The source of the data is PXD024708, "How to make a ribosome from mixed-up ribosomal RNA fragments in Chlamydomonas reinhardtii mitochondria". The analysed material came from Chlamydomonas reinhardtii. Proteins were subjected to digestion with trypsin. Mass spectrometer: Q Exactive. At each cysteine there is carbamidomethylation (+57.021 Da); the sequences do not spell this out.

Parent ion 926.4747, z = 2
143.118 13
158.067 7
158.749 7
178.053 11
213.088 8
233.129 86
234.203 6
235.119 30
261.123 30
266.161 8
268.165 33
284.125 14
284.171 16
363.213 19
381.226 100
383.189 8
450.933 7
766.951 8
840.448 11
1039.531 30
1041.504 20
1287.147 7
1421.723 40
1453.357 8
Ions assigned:
m/z 284.17: y_2 +HK
m/z 381.23: y_3 +P
m/z 840.45: y_7
m/z 1039.53: y_9 +AQ
m/z 1421.72: y_13
m/z 268.17: b_3 +GLP
m/z 266.16: y_2-H2O
m/z 363.21: y_3-H2O
m/z 143.12: a_2
m/z 213.09: int. PD
m/z 233.13: int. PY-CO
m/z 235.12: int. PH
m/z 261.12: int. PY
m/z 284.13: int. PDA
Top hit: GLPYPDAVAQCSLVPHK
Conf.: strong
Mods: only the fixed ones
Molecular formula: C83H130N22O24S
Calculated monoisotopic mass: 1850.9349 Da
Error: -0.0 ppm
Intensity explained: 83%
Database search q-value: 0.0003
Protein: Mitochondrial ribosomal protein L22 (CHLRE_05g242950v5, A0A2K3DSG6)
Protein positions: 252-268
Taxon: Chlamydomonas reinhardtii
Measured neutral mass: 1850.935 Da